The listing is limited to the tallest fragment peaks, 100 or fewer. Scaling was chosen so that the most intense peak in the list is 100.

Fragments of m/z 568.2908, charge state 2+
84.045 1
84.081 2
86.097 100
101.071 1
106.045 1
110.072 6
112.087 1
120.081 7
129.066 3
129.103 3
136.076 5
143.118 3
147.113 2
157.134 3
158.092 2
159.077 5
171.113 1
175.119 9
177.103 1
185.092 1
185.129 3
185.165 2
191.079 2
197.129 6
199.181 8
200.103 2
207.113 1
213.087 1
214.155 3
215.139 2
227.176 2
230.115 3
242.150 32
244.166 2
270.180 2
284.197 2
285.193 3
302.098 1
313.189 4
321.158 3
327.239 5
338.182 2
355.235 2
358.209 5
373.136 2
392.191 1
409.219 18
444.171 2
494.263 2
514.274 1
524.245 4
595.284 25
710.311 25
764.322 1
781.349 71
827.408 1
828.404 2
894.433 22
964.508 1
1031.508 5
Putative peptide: AGLIADADAYR
Match confidence: high
Molecular formula: C49H78N14O17
Error: +0.1 ppm
Intensity explained: 82%
Cleavages seen: 9 of 10
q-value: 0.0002
Source protein: 2-dehydro-3-deoxygluconokinase (kdgK4, A0ABY3ZB61)
Neutral mass: 1134.567 Da
Residues whose order the peaks leave open: A1-G2
Fragment matches: 86.10 = immonium L/I, 781.35 = y7, 242.15 = b3, 710.31 = y6, 595.28 = y5, 894.43 = y8, 409.22 = y3, 175.12 = y1, 199.18 = int LI-CO, 327.24 = a4, 136.08 = immonium Y, 524.25 = y4, 129.07 = b2, 321.16 = y2-NH3, 143.12 = int GL-CO, 157.13 = int IA-CO, 185.13 = int IA, 214.16 = a3, 158.09 = y1-NH3, 373.14 = int ADAD, 227.18 = int LI, 338.18 = y2, 355.24 = b4, 284.20 = int GLI, 171.11 = int GL, 101.07 = a2, 764.32 = y7-NH3, 112.09 = immonium R-NH3, 302.10 = int DAD, 392.19 = y3-NH3

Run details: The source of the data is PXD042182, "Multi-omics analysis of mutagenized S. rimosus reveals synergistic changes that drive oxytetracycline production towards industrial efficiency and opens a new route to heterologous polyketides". This one is from Streptomyces rimosus subsp. rimosus. Sample details: material: cells. The proteins were cleaved with trypsin. The instrument in this experiment was Q Exactive HF. Multiply charged fragments may be listed at their singly charged m/z, since the data were charge-deconvoluted.